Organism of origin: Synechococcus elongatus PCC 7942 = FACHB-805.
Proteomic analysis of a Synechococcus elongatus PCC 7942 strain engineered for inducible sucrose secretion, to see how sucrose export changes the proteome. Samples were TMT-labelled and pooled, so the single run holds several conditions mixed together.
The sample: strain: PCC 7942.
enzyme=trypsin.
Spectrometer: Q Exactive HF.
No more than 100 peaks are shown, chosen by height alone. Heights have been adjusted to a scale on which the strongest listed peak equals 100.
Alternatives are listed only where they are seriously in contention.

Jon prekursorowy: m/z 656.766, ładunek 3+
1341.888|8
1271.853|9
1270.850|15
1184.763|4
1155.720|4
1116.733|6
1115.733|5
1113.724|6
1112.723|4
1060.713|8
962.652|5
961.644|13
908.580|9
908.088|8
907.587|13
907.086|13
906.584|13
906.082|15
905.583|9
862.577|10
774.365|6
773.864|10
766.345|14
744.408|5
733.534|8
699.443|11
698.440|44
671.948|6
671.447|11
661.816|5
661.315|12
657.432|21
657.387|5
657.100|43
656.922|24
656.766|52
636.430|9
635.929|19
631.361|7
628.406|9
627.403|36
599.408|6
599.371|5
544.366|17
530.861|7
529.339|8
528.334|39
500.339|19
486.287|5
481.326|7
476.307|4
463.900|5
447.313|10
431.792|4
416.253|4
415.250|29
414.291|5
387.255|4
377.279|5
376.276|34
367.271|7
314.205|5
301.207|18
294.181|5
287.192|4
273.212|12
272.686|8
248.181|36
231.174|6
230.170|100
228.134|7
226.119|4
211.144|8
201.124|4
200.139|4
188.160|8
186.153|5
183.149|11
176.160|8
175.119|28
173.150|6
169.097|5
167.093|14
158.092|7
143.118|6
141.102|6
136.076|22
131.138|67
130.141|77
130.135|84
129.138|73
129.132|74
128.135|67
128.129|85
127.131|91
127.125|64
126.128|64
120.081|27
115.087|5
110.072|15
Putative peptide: (+229.16)-ANLVAPIVVEK(+229.16)K(+229.16) (confident)
Molecular formula: C83[13C]12H165N18[15N]3O22 | Share of listed intensity explained: 73% | Cleavages seen: 10 of 11 | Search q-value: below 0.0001 | Observed mass: 1967.276 Da
Peak identities: whole tag 230.170 | tag reporter 127.131 | tag reporter 128.129 | tag reporter 130.135 | tag reporter 130.141 | tag reporter 129.132 | tag reporter 129.138 | tag reporter 131.138 | tag reporter 128.135 | tag reporter 126.128 | tag reporter 127.125 | p^3 656.766 | b5 698.440 | p^3 13C 657.100 | b3 528.334 | b4 627.403 | y1 376.276 | b2 415.250 | p^3 13C2 657.432 | y7^2 635.929 | a3 500.339 | b1 301.207 | y7 1270.850 | y4 961.644 | a1 273.212 | b5 13C 699.443 | y8^2 671.447 | y3 862.577 | y7^2 13C 636.430 | b4 13C 628.406 | y7 13C 1271.853 | y5 1060.713 | y2 733.534 | b3 13C 529.339 | y8 1341.888 | y5^2 530.861 | y2^2 367.271 | y4^2 481.326 | whole tag 13C 231.174 | y8^2 13C 671.948 | a4 599.408 | y4 13C 962.652 | y1 13C 377.279 | a2 387.255 | b2 13C 416.253 | y3^2 431.792